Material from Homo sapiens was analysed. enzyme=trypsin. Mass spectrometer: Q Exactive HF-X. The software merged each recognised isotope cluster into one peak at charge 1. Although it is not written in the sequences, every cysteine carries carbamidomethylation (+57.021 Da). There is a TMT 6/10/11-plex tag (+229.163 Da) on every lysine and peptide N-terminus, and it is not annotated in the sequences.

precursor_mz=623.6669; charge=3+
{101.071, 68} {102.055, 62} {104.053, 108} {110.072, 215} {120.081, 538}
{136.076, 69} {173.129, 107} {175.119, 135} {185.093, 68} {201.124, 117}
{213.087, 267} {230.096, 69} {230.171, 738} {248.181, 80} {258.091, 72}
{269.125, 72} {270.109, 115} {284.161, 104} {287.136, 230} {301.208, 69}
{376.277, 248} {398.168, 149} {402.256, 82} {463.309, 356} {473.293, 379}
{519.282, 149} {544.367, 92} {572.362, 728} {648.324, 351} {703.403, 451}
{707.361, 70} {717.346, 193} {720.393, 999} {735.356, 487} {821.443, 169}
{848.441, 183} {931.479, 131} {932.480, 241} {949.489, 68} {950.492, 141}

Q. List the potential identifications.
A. TGMESLTVTPCSK (confident, 99%)

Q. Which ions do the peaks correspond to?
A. 102.055 immonium E, 104.053 immonium M, 230.171 whole tag, 376.277 y1, 463.309 y2, 519.282 b3, 648.324 b4, 707.361 a5, 717.346 b5-H2O, 720.393 y4, 735.356 b5, 821.443 y5, 848.441 b6, 931.479 b7-H2O, 949.489 b7

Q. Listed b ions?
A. b3, b4, b5, b6 and b7.

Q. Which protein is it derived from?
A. Pre-mRNA-splicing factor ATP-dependent RNA helicase DHX16 (DHX16, O60231), residues 704 to 716.

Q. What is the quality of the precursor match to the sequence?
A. The deviation from the calculated m/z of 623.6669 is 0.0 ppm.

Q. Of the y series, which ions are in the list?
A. y1, y2, y4 and y5.